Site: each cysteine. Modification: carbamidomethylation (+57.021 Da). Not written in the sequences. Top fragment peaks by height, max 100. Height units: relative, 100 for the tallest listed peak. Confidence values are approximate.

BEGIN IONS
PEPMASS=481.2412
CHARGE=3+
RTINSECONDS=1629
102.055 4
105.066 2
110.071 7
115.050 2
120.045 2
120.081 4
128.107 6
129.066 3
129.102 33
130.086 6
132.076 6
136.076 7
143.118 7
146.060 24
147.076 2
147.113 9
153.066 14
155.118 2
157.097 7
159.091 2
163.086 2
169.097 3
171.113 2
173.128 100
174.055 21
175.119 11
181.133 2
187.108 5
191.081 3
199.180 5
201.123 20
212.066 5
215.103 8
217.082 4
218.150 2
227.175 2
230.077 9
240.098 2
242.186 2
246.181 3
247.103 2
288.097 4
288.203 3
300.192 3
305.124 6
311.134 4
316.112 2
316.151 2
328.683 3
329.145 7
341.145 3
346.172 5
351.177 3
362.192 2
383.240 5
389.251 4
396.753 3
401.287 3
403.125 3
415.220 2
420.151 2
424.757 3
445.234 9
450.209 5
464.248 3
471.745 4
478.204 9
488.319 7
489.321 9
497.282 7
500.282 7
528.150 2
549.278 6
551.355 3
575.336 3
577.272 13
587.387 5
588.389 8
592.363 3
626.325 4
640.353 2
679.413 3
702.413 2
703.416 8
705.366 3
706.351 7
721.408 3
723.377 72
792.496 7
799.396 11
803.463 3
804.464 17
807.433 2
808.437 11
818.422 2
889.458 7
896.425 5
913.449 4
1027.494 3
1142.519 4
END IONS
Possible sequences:
- SIVDNW[Trp->Kynurenin]PENHVK 90%
Matched intensity: 48% | Bond coverage: 10 of 11 | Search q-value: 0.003 | Source protein: NAD-dependent malic enzyme, mitochondrial (ME2, P23368) | Species: Homo sapiens | Precursor neutral mass: 1440.702 Da | Order not fixed by the main ion series: S1-I2
Ions assigned:
102.055  imm(E)
110.071  imm(H)
129.102  y1-H2O
130.086  y1-NH3
147.113  y1
159.091  imm(W)
173.128  a2
201.123  b2
246.181  y2
300.192  b3
329.145  int VDN
341.145  int PEN
351.177  int NHV
362.192  y6++
383.240  y3
415.220  b4
420.151  int DNW[Trp->Kynurenin]
478.204  int PENH
497.282  y4
577.272  int PENHV
626.325  y5
705.366  y6-H2O
706.351  y6-NH3
723.377  y6
896.425  y7-NH3
913.449  y7
1027.494  y8
1142.519  y9

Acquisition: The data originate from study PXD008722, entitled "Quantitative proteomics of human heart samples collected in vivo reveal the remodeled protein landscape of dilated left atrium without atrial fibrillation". Species of origin: Homo sapiens. Experimental condition: material: right atrium biopsy; clinical group: mitral valve regurgitation; fraction: 6. Digested with trypsin. Instrument used: Q Exactive. Fragmentation used: HCD.